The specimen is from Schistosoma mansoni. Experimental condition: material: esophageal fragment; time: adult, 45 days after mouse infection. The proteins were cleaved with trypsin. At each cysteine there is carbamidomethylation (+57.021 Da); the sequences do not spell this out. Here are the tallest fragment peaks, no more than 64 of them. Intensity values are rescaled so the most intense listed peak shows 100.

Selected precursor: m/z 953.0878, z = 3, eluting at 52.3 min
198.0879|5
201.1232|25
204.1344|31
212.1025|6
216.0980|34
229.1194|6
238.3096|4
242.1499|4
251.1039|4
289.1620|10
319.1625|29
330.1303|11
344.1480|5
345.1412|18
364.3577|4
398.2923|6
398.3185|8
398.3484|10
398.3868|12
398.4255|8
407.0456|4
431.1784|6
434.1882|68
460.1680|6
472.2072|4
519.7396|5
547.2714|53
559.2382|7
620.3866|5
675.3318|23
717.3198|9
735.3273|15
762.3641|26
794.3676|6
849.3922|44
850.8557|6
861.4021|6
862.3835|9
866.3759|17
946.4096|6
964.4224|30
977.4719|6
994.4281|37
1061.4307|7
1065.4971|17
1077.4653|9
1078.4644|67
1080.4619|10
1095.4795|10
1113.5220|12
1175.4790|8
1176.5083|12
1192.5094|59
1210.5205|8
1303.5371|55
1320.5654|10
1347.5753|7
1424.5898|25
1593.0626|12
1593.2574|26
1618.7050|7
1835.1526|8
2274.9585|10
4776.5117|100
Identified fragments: 204.1344 = y2 +GK, 319.1625 = y3 +D, 434.1882 = y4 +D, 547.2714 = y5 +I, 675.3318 = y6 +Q, 762.3641 = y7 +S, 849.3922 = y8 +S, 964.4224 = y9 +D, 1078.4644 = y10 +N, 1192.5094 = y11 +N, 1320.5654 = y12 +Q, 216.0980 = b2 +TN, 345.1412 = b3 +E, 460.1680 = b4 +D, 735.3273 = b6 +KF, 866.3759 = b7 +M, 994.4281 = b8 +Q, 1095.4795 = b9 +T, 1424.5898 = b12 +VDD, 946.4096 = y9-H2O, 1061.4307 = y10-NH3, 1175.4790 = y11-NH3, 1303.5371 = y12-NH3, 198.0879 = b2-H2O, 1077.4653 = b9-H2O, 201.1232 = internal TV, 229.1194 = internal DI, 242.1499 = internal IQ, 330.1303 = internal VDD, 344.1480 = internal DDI, 431.1784 = internal TVDD, 472.2072 = internal DDIQ
Sequence: TNEDKFMQTVDDIQNNDSSQIDDGK [firm, 99%]
Mods: none | Chemical formula: C115H181N33O50S | Calculated monoisotopic mass: 2856.2356 Da | Precursor mass error: +2.1 ppm | Explained intensity: 67% | Bonds covered: 19 of 24 | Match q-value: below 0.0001 | Precursor neutral mass: 2856.242 Da | Order not fixed by the main ion series: T1-N2, K5-F6, V10-D12, G24-K25